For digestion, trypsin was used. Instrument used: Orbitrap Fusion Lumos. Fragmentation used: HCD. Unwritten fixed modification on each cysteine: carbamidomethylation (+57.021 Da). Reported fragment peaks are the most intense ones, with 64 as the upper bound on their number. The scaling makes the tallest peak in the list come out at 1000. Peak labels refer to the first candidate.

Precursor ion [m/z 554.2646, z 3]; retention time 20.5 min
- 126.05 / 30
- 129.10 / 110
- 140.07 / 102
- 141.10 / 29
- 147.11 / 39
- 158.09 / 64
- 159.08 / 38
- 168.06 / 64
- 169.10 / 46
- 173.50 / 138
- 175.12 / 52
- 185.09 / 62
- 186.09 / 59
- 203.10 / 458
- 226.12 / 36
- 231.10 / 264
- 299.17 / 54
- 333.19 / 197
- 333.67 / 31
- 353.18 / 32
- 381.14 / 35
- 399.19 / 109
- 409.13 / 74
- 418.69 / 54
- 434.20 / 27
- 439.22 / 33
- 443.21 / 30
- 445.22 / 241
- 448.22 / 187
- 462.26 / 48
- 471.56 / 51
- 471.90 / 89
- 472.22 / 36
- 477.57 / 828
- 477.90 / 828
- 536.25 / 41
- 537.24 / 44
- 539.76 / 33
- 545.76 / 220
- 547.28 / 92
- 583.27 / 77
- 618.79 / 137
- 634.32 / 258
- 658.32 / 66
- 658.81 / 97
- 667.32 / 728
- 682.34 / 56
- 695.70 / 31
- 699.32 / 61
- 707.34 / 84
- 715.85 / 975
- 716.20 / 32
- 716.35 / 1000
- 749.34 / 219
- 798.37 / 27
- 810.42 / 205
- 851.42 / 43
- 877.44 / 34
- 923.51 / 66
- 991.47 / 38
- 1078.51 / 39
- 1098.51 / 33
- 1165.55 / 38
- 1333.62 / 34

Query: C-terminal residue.
Arginine, symbol R.

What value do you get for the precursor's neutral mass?
Taking the proton mass 1.00728 off the m/z and then multiplying by 3 gives 1659.772 Da.

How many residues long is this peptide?
16 residues in total.

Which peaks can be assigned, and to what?
internal-PA-CO 141.10
y1-NH3 158.09
internal-AS 159.08
internal-PA 169.10
y1 175.12
a2 203.10
b2 231.10
y3 333.19
internal-PPAS 353.18
y8++ 439.22
y13+++ 445.22
y4 448.22
y14+++ 477.57
y14+++ isotope 477.90
y10++ 539.76
y5 547.28
b6 583.27
y12++ 618.79
y6 634.32
y13-H2O++ 658.32
y13-NH3++ 658.81
y13++ 667.32
b14-H2O++ 699.32
y14-NH3++ 707.34
y14++ 715.85
y14++ isotope 716.35
y7 749.34
y8 877.44
y10 1078.51
y11 1165.55
y13 1333.62

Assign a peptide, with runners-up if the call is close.
TEPPASSNKDSVDSAR
Estimated confidence: 99%